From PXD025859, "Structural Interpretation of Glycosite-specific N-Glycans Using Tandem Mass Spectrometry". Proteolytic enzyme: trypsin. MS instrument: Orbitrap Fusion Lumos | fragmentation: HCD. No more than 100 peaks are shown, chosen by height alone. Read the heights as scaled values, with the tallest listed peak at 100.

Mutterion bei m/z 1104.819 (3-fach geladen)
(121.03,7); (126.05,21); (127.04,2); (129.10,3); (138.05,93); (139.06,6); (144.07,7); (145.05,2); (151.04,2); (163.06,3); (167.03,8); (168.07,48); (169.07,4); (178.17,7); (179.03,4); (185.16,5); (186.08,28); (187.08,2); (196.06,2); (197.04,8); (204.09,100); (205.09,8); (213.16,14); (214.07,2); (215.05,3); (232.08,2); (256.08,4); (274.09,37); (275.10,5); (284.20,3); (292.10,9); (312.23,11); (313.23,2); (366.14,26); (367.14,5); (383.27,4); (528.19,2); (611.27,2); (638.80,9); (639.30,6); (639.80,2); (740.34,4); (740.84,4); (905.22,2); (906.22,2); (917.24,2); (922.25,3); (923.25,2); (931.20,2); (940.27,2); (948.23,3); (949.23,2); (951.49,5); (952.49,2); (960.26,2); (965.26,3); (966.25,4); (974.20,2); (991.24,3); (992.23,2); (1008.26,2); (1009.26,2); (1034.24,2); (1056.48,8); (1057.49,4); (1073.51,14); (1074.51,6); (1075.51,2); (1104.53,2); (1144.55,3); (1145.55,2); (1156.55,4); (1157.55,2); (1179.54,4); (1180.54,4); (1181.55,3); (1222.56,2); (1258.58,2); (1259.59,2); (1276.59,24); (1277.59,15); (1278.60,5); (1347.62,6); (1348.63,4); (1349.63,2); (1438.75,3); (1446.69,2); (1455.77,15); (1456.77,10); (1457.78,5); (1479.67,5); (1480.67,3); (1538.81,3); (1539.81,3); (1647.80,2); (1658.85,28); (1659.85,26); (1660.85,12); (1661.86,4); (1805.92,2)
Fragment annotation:
m/z 1073.51: y10
m/z 1144.55: y11
m/z 213.16: b2
m/z 312.23: b3
m/z 383.27: b4
m/z 129.10: y1-H2O
m/z 1056.48: y10-NH3
m/z 185.16: a2
m/z 138.05: oxonium HexNAc fragment
m/z 144.07: oxonium HexNAc fragment
m/z 168.07: oxonium HexNAc-2H2O
m/z 186.08: oxonium HexNAc-H2O
m/z 204.09: oxonium HexNAc
m/z 274.09: oxonium NeuAc-H2O
m/z 292.10: oxonium NeuAc
m/z 366.14: oxonium HexHexNAc
m/z 528.19: oxonium Hex2HexNAc
m/z 1455.77: Y0
m/z 1658.85: Y1
m/z 284.20: internal LVA
m/z 611.27: internal PPSEEA
m/z 139.06: oxonium HexNAc fragment M+1
m/z 169.07: oxonium HexNAc-2H2O M+1
m/z 187.08: oxonium HexNAc-H2O M+1
m/z 205.09: oxonium HexNAc M+1
m/z 275.10: oxonium NeuAc-H2O M+1
m/z 313.23: b3 M+1
m/z 367.14: oxonium HexHexNAc M+1
m/z 1057.49: y10-NH3 M+1
m/z 1074.51: y10 M+1
m/z 1075.51: y10 M+2
m/z 1145.55: y11 M+1
m/z 1456.77: Y0 M+1
m/z 1457.78: Y0 M+2
m/z 1659.85: Y1 M+1
m/z 1660.85: Y1 M+2
m/z 1661.86: Y1 M+3
Plausible peptides:
1. VLVAPPSEEAN[Glycan:HexNAc3Hex5Fuc1NeuAc1]TTK	good, 90%
Mods: an N-glycan of composition HexNAc3Hex5Fuc1NeuAc1 on N11
Molecular formula: C134H222N20O75
Bond coverage: 3 of 13
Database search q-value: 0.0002
Protein's organism: Mus musculus
Neutral mass: 3311.435 Da
Order not fixed by the main ion series: V1-L2, P5-K14